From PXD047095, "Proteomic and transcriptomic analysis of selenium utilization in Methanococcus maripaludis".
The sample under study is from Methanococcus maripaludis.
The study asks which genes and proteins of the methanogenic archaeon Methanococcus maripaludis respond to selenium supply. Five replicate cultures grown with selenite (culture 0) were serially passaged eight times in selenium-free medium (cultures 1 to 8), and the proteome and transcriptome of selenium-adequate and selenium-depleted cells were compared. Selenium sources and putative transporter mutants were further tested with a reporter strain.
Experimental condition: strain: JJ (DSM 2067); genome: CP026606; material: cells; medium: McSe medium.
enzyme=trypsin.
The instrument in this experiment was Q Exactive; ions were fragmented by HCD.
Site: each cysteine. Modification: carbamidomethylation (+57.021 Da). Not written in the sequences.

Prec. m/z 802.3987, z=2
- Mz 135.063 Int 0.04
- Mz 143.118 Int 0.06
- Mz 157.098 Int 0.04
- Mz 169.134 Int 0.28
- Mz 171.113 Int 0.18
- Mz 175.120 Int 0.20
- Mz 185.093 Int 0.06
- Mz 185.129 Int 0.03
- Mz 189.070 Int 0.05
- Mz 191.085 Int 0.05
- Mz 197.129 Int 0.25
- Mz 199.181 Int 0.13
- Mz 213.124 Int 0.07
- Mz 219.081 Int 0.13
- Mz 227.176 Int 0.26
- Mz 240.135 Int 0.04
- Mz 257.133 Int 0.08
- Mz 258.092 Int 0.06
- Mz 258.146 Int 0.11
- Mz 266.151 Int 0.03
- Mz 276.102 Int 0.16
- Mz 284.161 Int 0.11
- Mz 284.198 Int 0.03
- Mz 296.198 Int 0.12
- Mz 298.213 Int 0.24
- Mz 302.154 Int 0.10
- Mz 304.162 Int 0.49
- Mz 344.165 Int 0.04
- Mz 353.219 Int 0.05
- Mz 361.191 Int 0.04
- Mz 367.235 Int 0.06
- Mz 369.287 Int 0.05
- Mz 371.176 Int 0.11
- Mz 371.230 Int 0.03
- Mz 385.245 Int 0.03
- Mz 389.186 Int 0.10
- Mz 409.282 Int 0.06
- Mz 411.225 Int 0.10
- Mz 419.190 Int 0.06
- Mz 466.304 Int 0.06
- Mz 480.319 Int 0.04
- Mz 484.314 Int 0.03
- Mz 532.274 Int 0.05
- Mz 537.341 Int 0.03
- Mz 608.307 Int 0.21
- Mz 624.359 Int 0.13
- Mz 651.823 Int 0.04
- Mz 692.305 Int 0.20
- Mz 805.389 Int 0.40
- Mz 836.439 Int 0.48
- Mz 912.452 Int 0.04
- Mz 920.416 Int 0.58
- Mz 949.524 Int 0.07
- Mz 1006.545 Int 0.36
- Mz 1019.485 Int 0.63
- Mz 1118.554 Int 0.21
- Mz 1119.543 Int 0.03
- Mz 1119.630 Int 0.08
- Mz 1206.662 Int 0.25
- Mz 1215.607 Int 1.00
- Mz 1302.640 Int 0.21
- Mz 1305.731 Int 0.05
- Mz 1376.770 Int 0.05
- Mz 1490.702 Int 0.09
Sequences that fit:
  IGMSPVVDLCLDER (99%)
Molecular formula: C67H114N18O23S2
Share of listed intensity explained: 68%
Taxon: Methanococcus maripaludis
Specificity: one end was not made by the enzyme
Order not fixed by the main ion series: none
Peak identities:
- Mz 135.063 Int 0.04 (?)
- Mz 143.118 Int 0.06 (a2)
- Mz 157.098 Int 0.04 (internal SP-CO)
- Mz 169.134 Int 0.28 (internal PV-CO)
- Mz 171.113 Int 0.18 (b2)
- Mz 175.120 Int 0.20 (y1)
- Mz 185.093 Int 0.06 (internal SP)
- Mz 185.129 Int 0.03 (?)
- Mz 189.070 Int 0.05 (internal GM)
- Mz 191.085 Int 0.05 (internal MS-CO)
- Mz 197.129 Int 0.25 (internal PV)
- Mz 199.181 Int 0.13 (?)
- Mz 213.124 Int 0.07 (?)
- Mz 219.081 Int 0.13 (internal MS)
- Mz 227.176 Int 0.26 (?)
- Mz 240.135 Int 0.04 (?)
- Mz 257.133 Int 0.08 (?)
- Mz 258.092 Int 0.06 (internal GMS-H2O)
- Mz 258.146 Int 0.11 (?)
- Mz 266.151 Int 0.03 (internal SPV-H2O)
- Mz 276.102 Int 0.16 (internal GMS)
- Mz 284.161 Int 0.11 (internal SPV)
- Mz 284.198 Int 0.03 (?)
- Mz 296.198 Int 0.12 (internal PVV)
- Mz 298.213 Int 0.24 (?)
- Mz 302.154 Int 0.10 (b3)
- Mz 304.162 Int 0.49 (y2)
- Mz 344.165 Int 0.04 (?)
- Mz 353.219 Int 0.05 (?)
- Mz 361.191 Int 0.04 (a4)
- Mz 367.235 Int 0.06 (?)
- Mz 369.287 Int 0.05 (?)
- Mz 371.176 Int 0.11 (b4-H2O)
- Mz 371.230 Int 0.03 (?)
- Mz 385.245 Int 0.03 (?)
- Mz 389.186 Int 0.10 (b4)
- Mz 409.282 Int 0.06 (?)
- Mz 411.225 Int 0.10 (internal PVVD)
- Mz 419.190 Int 0.06 (y3)
- Mz 466.304 Int 0.06 (?)
- Mz 480.319 Int 0.04 (?)
- Mz 484.314 Int 0.03 (?)
- Mz 532.274 Int 0.05 (y4)
- Mz 537.341 Int 0.03 (?)
- Mz 608.307 Int 0.21 (y10 2+)
- Mz 624.359 Int 0.13 (?)
- Mz 651.823 Int 0.04 (y11 2+)
- Mz 692.305 Int 0.20 (y5)
- Mz 805.389 Int 0.40 (y6)
- Mz 836.439 Int 0.48 (?)
- Mz 912.452 Int 0.04 (?)
- Mz 920.416 Int 0.58 (y7)
- Mz 949.524 Int 0.07 (?)
- Mz 1006.545 Int 0.36 (?)
- Mz 1019.485 Int 0.63 (y8)
- Mz 1118.554 Int 0.21 (y9)
- Mz 1119.543 Int 0.03 (?)
- Mz 1119.630 Int 0.08 (?)
- Mz 1206.662 Int 0.25 (?)
- Mz 1215.607 Int 1.00 (y10)
- Mz 1302.640 Int 0.21 (y11)
- Mz 1305.731 Int 0.05 (?)
- Mz 1376.770 Int 0.05 (?)
- Mz 1490.702 Int 0.09 (y13)